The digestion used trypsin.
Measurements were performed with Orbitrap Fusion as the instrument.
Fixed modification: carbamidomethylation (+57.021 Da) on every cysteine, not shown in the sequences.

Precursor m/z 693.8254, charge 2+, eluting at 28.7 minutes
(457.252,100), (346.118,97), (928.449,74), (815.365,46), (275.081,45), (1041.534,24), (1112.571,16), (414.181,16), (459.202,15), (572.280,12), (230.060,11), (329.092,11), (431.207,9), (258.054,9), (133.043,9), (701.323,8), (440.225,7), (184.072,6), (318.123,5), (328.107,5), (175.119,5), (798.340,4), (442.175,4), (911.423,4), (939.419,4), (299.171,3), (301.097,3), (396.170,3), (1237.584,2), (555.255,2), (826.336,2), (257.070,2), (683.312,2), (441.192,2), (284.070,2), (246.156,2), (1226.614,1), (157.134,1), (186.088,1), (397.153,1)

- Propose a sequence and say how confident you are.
    CNAIINEDPNAR [almost certain, 99%]

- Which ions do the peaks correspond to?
    175.119 y1
  246.156 y2
  457.252 y4
  701.323 y6
  928.449 y8
  1041.534 y9
  1112.571 y10
  1226.614 y11
  275.081 b2
  346.118 b3
  459.202 b4
  815.365 b7
  440.225 y4-NH3
  683.312 y6-H2O
  911.423 y8-NH3
  257.070 b2-H2O
  258.054 b2-NH3
  328.107 b3-H2O
  329.092 b3-NH3
  441.192 b4-H2O
  442.175 b4-NH3
  555.255 b5-NH3
  798.340 b7-NH3
  133.043 a1
  318.123 a3
  431.207 a4
  186.088 int(NA)
  299.171 int(NAI)

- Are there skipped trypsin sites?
  No.

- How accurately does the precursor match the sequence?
  From the calculated m/z, 693.8252, an error of +0.3 ppm follows.

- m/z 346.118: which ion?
  The peak at m/z 346.118 is assigned to b3, which represents the first 3 residues (CNA), charge 1+.